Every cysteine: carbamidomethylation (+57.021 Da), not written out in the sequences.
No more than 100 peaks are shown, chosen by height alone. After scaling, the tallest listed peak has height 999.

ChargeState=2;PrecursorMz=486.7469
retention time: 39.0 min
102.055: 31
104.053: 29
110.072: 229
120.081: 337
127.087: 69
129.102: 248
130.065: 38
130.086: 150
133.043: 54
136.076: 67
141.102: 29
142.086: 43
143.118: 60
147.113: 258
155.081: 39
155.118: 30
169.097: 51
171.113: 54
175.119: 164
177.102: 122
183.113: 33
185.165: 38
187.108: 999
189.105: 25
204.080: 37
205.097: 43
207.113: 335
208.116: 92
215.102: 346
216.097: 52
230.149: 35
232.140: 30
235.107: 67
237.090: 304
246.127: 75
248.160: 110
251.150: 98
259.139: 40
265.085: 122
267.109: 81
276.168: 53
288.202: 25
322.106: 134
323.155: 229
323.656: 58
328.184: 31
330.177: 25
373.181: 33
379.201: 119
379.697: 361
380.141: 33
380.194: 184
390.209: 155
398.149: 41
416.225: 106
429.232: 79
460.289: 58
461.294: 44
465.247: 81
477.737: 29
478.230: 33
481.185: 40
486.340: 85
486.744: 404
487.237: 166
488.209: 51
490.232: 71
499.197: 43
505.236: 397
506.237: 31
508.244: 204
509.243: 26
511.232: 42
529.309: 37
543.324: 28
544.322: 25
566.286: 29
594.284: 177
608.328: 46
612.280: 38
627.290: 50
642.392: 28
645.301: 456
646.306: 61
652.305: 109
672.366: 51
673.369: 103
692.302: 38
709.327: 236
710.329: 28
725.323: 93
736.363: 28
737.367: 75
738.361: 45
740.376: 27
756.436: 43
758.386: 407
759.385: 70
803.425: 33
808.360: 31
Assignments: 147.11 y1; 248.16 y2; 379.20 y3; 508.24 y4; 645.30 y5; 323.16 y5^2+; 758.39 y6; 379.70 y6^2+; 429.23 y7^2+; 215.10 b2; 328.18 b3; 465.25 b4; 594.28 b5; 725.32 b6; 129.10 y1-18; 130.09 y1-17; 230.15 y2-18; 490.23 y4-18; 627.29 y5-18; 740.38 y6-18; 808.36 b7-18; 187.11 a2; 477.74 p-18^2+; 478.23 p-17^2+; 486.74 p^2+; 251.15 int(LH); 267.11 int(HE); 380.14 int(HEM-18); 380.19 int(LHE); 398.15 int(HEM); 499.20 int(HEMT); 511.23 int(LHEM); 102.06 immonium E; 104.05 immonium M; 110.07 immonium H; 323.66 y5^2+ 13C; 509.24 y4 13C; 646.31 y5 13C; 759.39 y6 13C
Shortlist:
  DVLHEMTK, probability 99%
Formula: C41H69N11O14S; Theoretical neutral mass: 971.4746 Da; Intensity explained: 55%; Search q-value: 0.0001; Source protein: VHS domain-containing protein (AXG93_1276s1050, A0A176WGY4); Position in protein: 83-90; Order taken from the database: none

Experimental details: The analysed material came from Marchantia polymorpha. Proteins were cut into peptides with trypsin. Spectra were acquired by HCD fragmentation; the instrument was Q Exactive Plus.